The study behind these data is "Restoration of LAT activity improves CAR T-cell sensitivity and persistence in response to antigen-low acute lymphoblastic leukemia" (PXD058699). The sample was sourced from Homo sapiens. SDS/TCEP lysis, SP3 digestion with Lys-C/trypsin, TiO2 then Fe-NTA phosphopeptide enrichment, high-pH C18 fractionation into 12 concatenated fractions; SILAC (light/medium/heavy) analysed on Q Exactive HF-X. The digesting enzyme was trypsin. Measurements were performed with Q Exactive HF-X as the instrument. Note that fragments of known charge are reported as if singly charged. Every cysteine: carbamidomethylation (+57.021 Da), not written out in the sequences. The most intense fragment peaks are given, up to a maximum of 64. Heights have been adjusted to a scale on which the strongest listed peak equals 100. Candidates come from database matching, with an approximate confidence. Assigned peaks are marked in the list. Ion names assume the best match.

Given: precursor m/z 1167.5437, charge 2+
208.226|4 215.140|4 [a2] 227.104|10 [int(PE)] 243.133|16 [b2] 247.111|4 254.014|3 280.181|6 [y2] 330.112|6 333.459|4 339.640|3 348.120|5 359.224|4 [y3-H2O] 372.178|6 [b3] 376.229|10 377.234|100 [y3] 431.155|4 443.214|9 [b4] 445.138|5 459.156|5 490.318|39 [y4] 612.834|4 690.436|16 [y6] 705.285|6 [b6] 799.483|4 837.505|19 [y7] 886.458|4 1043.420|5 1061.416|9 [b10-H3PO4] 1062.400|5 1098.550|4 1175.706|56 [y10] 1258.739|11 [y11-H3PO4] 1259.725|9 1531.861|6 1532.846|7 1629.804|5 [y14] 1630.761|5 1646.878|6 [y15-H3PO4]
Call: IEEAM[Oxidation]DGSET[Phospho]PQLFTVLPEK[Label:2H(4)]
How sure: 0.70
Next best: IEEAM[Oxidation]DGS[Phospho]ETPQLFTVLPEK[Label:2H(4)] (0.25)
Protein's organism: Homo sapiens
Observed mass: 2333.073 Da